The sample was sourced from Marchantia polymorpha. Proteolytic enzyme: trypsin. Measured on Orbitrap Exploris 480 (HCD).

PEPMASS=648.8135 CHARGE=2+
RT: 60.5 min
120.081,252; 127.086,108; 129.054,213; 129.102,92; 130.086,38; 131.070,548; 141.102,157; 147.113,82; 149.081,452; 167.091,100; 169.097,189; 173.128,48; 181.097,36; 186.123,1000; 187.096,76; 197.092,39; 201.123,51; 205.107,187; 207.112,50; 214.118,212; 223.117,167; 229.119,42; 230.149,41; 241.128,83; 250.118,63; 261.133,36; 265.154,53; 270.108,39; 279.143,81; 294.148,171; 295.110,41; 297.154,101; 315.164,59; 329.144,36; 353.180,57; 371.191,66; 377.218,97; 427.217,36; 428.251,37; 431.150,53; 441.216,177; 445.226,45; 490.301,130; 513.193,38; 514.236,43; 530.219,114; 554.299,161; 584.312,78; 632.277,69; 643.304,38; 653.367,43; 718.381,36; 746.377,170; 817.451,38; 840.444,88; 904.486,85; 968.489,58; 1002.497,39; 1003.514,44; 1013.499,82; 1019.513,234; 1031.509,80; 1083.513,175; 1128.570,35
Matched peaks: 147.113 is y(1) +K, 294.148 is y(2) +M[+15.9949], 441.216 is y(3) +F, 554.299 is y(4) +L, 653.367 is y(5) +V, 968.489 is y(8) +SNN, 1083.513 is y(9) +D, 214.118 is b(2) +NV, 329.144 is b(3) +D, 530.219 is b(5) +SN, 129.102 is y(1)-18, 130.086 is y(1)-17, 230.149 is y(2)-64, 377.218 is y(3)-64, 490.301 is y(4)-64, 817.451 is y(7)-64, 904.486 is y(8)-64, 1019.513 is y(9)-64, 197.092 is b(2)-17, 513.193 is b(5)-17, 186.123 is a(2), 431.150 is int. DSNN, 120.081 is imm(F)
Ranking:
1. NVDSNNVLFM[+15.9949]K [firm, 99%]
Modified residues: oxidation on M10 | Formula: C55H89N15O19S | Calculated monoisotopic mass: 1295.6180 Da | Mass error: -4.3 ppm | Protein match: Uncharacterized protein (AXG93_1823s1020, A0A176VWK6) | Observed mass: 1295.612 Da